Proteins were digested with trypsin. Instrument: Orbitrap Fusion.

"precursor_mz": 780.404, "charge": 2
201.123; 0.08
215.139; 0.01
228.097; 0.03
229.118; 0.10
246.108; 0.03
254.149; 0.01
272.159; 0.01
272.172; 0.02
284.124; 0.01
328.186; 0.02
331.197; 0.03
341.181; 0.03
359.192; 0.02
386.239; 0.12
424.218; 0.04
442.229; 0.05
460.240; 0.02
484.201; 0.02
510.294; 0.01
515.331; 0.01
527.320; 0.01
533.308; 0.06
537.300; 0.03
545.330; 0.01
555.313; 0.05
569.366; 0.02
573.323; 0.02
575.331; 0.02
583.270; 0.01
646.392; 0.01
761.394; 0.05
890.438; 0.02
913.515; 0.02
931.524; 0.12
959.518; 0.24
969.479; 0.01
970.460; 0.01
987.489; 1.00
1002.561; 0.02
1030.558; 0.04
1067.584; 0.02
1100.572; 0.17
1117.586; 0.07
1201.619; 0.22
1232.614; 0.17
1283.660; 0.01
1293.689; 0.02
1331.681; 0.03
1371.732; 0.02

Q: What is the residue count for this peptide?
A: 14 residues long.

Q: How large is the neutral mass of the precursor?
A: 1558.793 Da, obtained as 2 × (m/z − 1.00728).

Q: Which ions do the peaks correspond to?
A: 215.139 = internal LT | 228.097 = b3-H2O+ | 246.108 = b3+ | 254.149 = internal GLT-H2O | 272.159 = internal GLT | 284.124 = internal PEG | 331.197 = a4+ | 341.181 = b4-H2O+ | 359.192 = b4+ | 442.229 = b5-H2O+ | 460.240 = b5+ | 545.330 = a6+ | 555.313 = b6-H2O+ | 573.323 = b6+ | 575.331 = y4+ | 761.394 = y6+ | 890.438 = y7+ | 969.479 = y8-H2O+ | 970.460 = y8-NH3+ | 987.489 = y8+ | 1100.572 = y9+ | 1201.619 = y10+ | 1371.732 = y12+

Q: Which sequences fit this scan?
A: TSGLTLPEGEWITR (confidence 99%)

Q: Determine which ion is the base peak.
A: What appears at m/z 987.489 is y8+, namely the last 8 residues (PEGEWITR), charge 1+.